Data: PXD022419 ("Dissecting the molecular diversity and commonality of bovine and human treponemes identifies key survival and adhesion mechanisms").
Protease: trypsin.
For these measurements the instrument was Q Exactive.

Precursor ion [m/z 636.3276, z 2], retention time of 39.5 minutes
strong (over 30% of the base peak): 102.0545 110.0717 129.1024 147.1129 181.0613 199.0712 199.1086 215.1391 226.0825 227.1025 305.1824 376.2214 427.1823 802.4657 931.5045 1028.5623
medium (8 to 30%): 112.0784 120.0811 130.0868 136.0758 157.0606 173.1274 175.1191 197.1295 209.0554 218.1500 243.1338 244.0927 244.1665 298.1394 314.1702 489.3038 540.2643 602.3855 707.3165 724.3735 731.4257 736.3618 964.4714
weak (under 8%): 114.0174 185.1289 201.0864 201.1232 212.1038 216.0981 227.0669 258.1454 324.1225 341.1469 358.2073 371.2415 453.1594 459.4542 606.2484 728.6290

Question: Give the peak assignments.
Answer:
| m/z | ion |
|---|---|
| 147.1129 | y1 +K |
| 218.1500 | y2 +A |
| 305.1824 | y3 +S |
| 376.2214 | y4 +A |
| 489.3038 | y5 +I |
| 602.3855 | y6 +I |
| 731.4257 | y7 +E |
| 802.4657 | y8 +A |
| 931.5045 | y9 +E |
| 1028.5623 | y10 +P |
| 244.0927 | b2 +EN |
| 341.1469 | b3 +P |
| 129.1024 | y1-H2O |
| 130.0868 | y1-NH3 |
| 201.1232 | y2-NH3 |
| 358.2073 | y4-H2O |
| 226.0825 | b2-H2O |
| 227.0669 | b2-NH3 |
| 324.1225 | b3-NH3 |
| 453.1594 | b4-NH3 |
| 102.0545 | a1 |
| 216.0981 | a2 |
| 185.1289 | int IA |
| 199.1086 | int PE-CO |
| 201.0864 | int EA |
| 212.1038 | int NP |
| 215.1391 | int EI-CO |
| 227.1025 | int PE |
| 243.1338 | int EI |
| 298.1394 | int PEA |
| 314.1702 | int AEI |
| 427.1823 | int PEAE |
| 540.2643 | int PEAEI |

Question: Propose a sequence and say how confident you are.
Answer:
1. ENPEAEIIASAK | 0.99

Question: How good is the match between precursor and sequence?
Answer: +0.1 ppm, based on a calculated m/z of 636.3275.

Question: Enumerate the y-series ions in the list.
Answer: y1, y2, y3, y4, y5, y6, y7, y8, y9 and y10.